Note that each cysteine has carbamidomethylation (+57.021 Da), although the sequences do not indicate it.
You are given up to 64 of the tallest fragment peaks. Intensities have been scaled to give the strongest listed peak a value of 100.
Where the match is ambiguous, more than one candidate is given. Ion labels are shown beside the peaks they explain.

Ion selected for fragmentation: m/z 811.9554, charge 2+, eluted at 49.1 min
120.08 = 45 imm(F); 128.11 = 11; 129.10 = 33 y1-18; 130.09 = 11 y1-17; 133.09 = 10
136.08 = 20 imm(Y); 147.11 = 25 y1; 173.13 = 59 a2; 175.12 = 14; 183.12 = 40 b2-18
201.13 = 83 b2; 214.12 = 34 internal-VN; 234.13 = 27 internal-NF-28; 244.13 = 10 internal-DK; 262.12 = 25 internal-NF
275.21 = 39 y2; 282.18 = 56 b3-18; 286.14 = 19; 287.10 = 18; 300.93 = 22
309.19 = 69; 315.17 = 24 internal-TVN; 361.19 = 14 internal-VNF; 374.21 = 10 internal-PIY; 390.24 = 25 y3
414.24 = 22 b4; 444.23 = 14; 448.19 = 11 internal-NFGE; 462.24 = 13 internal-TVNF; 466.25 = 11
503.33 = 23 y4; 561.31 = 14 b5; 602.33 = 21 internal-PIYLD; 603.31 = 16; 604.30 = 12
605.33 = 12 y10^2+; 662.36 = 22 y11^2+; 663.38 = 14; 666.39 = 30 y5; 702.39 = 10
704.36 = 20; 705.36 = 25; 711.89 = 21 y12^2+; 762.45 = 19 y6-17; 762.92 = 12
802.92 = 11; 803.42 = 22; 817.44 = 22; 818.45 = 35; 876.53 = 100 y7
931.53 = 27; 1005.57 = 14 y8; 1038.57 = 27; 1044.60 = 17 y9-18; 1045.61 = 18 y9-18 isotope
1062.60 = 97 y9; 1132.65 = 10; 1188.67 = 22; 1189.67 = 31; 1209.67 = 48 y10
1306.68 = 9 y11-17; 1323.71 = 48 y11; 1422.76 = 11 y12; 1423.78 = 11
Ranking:
- VTVNFGEPIYLDKK, probability 99%
PTMs: none
Elemental formula: C76H119N17O22
Calculated mass: 1621.8716 Da
Mass error: +15.2 ppm
Cleavages seen: 11 of 13
Source protein: 1-acyl-sn-glycerol-3-phosphate acyltransferase (RAK27_05735, A0AAW9JXD2)
Taxon: Carnobacterium maltaromaticum
Order taken from the database: V1-T2, P8-I9

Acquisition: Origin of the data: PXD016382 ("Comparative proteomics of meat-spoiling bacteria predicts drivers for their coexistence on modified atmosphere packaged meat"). Sample conditions: material: bacterial cells; medium: meat simulation medium; time: exponential growth phase. The digesting enzyme was trypsin. Instrument and fragmentation method: Q Exactive HF-X, HCD.